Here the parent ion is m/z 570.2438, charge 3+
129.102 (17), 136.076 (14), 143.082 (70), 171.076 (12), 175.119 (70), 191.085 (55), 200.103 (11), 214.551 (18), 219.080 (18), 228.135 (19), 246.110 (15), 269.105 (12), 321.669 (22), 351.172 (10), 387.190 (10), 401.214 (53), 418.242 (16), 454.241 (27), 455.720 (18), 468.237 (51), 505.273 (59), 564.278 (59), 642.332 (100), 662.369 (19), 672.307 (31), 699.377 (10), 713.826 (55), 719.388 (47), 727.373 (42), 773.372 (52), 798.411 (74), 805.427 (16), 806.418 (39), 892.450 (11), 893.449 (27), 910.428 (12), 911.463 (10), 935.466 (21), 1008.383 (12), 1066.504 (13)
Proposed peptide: SMM(ox)GDREGQHYPER (high, 90%)
Modifications: oxidation on M3; Theoretical neutral mass: 1707.7093 Da; Source protein: Scaffold attachment factor B1 (Safb, D3YXK2); Precursor neutral mass: 1707.710 Da; Order taken from the database: S1-M2, G4-Q9, P12-E13
Peaks accounted for: 136.08 is Imm-Y, 175.12 is y1, 191.09 is a2, 219.08 is b2, 351.17 is y5++, 401.21 is y3, 564.28 is y4, 672.31 is y11++, 1008.38 is b9
Likely also present: RALEQEAHMHSTAAR [z=3] - 418.24 is y4, 505.27 is y5, 642.33 is y6, 727.37 is b6, 773.37 is y7, 798.41 is b7, 910.43 is y8, 935.47 is b8, 1066.50 is b9

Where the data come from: Species of origin: Mus musculus. Recorded for this sample: material: nuclear extract; extract: GFP-trap immunoprecipitate. Protein cleavage by trypsin. MS instrument: Q Exactive HF-X | fragmentation: HCD.